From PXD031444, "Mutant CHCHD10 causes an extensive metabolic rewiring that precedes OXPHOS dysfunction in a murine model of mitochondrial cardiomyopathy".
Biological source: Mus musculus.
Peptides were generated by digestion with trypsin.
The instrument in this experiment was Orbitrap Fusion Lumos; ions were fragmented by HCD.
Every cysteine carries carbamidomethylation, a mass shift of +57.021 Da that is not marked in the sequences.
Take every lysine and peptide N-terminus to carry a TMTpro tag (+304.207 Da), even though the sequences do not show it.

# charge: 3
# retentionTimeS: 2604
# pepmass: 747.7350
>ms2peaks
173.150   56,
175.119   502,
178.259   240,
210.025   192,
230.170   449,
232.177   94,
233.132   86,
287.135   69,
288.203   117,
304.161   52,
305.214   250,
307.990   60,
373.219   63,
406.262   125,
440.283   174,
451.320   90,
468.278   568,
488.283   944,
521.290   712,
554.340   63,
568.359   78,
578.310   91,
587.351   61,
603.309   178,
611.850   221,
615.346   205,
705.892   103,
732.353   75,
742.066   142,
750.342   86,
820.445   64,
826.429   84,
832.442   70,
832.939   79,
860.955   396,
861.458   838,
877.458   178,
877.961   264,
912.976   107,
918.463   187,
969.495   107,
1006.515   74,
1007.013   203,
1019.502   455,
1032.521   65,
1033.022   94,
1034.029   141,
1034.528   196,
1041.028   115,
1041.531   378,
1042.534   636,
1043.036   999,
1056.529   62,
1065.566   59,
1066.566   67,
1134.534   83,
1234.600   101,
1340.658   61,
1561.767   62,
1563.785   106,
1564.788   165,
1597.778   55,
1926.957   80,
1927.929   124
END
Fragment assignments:
- 175.119: y1
- 304.161: y2
- 488.283: y4
- 603.309: y5
- 732.353: y6
- 1019.502: y9
- 1134.534: y10
- 832.442: y12++
- 860.955: y13++
- 406.262: b1
- 521.290: b2
- 578.310: b3
- 554.340: b5++
- 611.850: b6++
- 705.892: b8++
- 877.458: b11++
- 912.976: b12++
- 287.135: y2-NH3
- 305.214: whole tag
- 832.939: y12++ isotope
- 877.961: b11++ isotope
Leading candidate: TDGPKDTSVEDALER, confident, 99%
Modifications: only the fixed ones | Theoretical neutral mass: 2240.1782 Da | Protein match: Large ribosomal subunit protein uL24m (Mrpl24, Q9CQ06) | Residues: 171-185 | Termini: one end was not made by the enzyme